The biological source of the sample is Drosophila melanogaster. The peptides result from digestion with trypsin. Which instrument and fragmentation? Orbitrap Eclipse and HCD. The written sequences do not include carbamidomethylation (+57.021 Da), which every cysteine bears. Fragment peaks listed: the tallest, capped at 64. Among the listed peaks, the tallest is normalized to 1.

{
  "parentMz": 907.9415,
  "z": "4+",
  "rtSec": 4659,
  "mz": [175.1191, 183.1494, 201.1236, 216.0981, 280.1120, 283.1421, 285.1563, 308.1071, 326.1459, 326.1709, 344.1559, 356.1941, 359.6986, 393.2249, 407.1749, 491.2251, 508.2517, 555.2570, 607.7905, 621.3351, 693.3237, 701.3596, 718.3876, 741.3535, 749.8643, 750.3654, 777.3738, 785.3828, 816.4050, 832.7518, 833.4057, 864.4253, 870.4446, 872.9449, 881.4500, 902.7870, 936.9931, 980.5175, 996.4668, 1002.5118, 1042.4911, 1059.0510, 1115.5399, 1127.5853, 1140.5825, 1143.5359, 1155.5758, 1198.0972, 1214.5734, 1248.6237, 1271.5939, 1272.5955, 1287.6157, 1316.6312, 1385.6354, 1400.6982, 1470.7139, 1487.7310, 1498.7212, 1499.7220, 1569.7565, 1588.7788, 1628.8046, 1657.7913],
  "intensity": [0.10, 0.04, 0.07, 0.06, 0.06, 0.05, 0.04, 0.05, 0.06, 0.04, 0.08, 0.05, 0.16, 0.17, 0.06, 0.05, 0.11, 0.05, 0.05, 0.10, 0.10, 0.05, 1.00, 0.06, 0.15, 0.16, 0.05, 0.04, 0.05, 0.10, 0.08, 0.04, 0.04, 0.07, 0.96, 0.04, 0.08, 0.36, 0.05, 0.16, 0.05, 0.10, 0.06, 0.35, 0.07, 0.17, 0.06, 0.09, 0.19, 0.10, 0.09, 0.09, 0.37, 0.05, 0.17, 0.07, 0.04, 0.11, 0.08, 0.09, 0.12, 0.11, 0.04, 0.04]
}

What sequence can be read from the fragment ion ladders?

The precursor at m/z 907.9415, charge 4+, has a neutral mass of 3627.737 Da.

With water plus a proton (19.018) as the starting point, the y ladder from the C-terminus reads:
y1 175.1191: +156.1013 = R
y3 393.2249: +218.1058 = possibly A + F (order not shown)
y4 508.2517: +115.0268 = D
y5 621.3351: +113.0834 = L/I
y6 718.3876: +97.0525 = P
y7 881.4500: +163.0624 = Y
y8 980.5175: +99.0675 = V
y9 1127.5853: +147.0678 = F
y10 1287.6157: +160.0304 = C(+57.02)
y11 1400.6982: +113.0825 = L/I
y12 1487.7310: +87.0328 = S
y13 1588.7788: +101.0478 = T
Last y -> MH+ (whole peptide): 2039.97 = a stretch that the mass alone does not identify

b-ion ladder, read starting at the N-terminus, from a single proton (1.007):
b2 216.0981: +215.0908 = possibly N + T, or Q + S (order not shown)
b3 344.1559: +128.0578 = Q
b4 491.2251: +147.0692 = F
b6 833.4057: +342.1806 = possibly R + W (order not shown)
b7 996.4668: +163.0611 = Y
b8 1143.5359: +147.0691 = F
b9 1214.5734: +71.0375 = A
b10 1271.5939: +57.0205 = G
b11 1385.6354: +114.0415 = N
b12 1498.7212: +113.0858 = L/I
b13 1569.7565: +71.0353 = A

Between the cleavages of b 1569.7565 and y 1588.7788, by the precursor mass: 471.22 = a stretch that the mass alone does not identify

Putting the steps together: <215.0908>QF<342.1806>YFAGNLA<471.22>TSLCFVYPLD<218.1058>R. This is not a full sequence. Mass does not tell L from I, so L stands for either.

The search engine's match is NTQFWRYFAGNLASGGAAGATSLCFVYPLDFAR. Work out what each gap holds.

NT accounts for the 215.0908 gap (calc. 215.091).
WR accounts for the 342.1806 gap (calc. 342.180).
SGGAAGA accounts for the 471.22 gap (calc. 471.208).
FA accounts for the 218.1058 gap (calc. 218.106).
The whole peptide comes to 3627.736 Da, against 3627.737 measured.

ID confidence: almost certain, 99%
Fragment matches: y1 = 175.1191, int SL = 201.1236, b2 = 216.0981, int CF-CO = 280.1120, int GNL = 285.1563, int CF = 308.1071, b3-H2O = 326.1459, int PLD = 326.1709, b3 = 344.1559, int AGNL = 356.1941, y6²⁺ = 359.6986, y3 = 393.2249, int CFV = 407.1749, b4 = 491.2251, y4 = 508.2517, b9²⁺ = 607.7905, y5 = 621.3351, b11²⁺ = 693.3237, y6-NH3 = 701.3596, y6 = 718.3876, b12-NH3²⁺ = 741.3535, b12²⁺ = 749.8643, b12²⁺ M+1 = 750.3654, b13²⁺ = 785.3828, b6 = 833.4057, y7-NH3 = 864.4253, y7 = 881.4500, y8 = 980.5175, b7 = 996.4668, a8 = 1115.5399, y9 = 1127.5853, b8 = 1143.5359, b9 = 1214.5734, b10 = 1271.5939, b10 M+1 = 1272.5955, y10 = 1287.6157, b11 = 1385.6354, y11 = 1400.6982, y12-NH3 = 1470.7139, y12 = 1487.7310, b12 = 1498.7212, b12 M+1 = 1499.7220, b13 = 1569.7565, y13 = 1588.7788